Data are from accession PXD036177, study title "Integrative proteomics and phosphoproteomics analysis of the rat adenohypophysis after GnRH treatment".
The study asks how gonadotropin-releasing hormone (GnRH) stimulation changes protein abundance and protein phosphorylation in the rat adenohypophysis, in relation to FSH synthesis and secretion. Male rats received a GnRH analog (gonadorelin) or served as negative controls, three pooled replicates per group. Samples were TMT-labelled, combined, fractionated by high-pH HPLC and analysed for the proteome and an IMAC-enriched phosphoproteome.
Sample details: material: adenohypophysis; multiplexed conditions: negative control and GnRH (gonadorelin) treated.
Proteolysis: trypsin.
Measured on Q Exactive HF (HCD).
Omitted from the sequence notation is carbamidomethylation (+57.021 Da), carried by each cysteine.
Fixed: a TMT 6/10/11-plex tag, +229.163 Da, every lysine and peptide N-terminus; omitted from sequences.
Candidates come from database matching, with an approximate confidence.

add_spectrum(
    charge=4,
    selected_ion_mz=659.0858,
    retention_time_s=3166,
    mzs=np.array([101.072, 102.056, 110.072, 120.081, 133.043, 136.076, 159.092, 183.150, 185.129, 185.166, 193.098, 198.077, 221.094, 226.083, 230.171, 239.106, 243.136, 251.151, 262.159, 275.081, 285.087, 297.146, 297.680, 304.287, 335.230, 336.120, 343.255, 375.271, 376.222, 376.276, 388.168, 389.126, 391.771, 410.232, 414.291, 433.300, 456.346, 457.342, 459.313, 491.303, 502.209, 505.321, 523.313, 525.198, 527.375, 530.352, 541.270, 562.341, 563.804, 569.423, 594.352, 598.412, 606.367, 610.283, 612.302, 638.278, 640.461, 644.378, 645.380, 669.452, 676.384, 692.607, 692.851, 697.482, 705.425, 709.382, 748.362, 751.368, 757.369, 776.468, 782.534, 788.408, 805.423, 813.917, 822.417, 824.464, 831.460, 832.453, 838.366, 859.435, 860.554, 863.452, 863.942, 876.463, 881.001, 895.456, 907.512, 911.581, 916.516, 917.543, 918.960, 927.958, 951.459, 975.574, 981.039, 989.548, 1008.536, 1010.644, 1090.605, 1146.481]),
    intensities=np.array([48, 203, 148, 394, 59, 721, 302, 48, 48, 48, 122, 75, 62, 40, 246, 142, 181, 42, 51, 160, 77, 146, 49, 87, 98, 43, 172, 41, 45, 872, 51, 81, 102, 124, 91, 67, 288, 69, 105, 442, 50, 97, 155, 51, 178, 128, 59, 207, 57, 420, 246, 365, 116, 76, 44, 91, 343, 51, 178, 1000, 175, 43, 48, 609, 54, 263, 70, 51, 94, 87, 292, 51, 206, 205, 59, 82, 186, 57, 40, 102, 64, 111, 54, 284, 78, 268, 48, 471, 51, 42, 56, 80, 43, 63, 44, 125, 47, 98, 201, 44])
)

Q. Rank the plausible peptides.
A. LLLAGYDDFNCNIWDAM[Oxidation]K (confidence 99%)

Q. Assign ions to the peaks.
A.
120.081	Imm-F
133.043	Imm-C(cam)
136.076	Imm-Y
159.092	Imm-W
230.171	intact tag
262.159	y2^2+
297.680	y3^2+
336.120	internal-GYD
343.255	b1
376.276	y1
388.168	internal-CNI
389.126	internal-NCN
456.346	b2
459.313	y2-CH4SO
502.209	internal-NCNI
523.313	y2
530.352	y3-CH4SO
569.423	b3
594.352	y3
640.461	b4
645.380	y4-CH4SO
697.482	b5
709.382	y4
831.460	y5-CH4SO
860.554	b6
895.456	y5
975.574	b7
1008.536	y6
1090.605	b8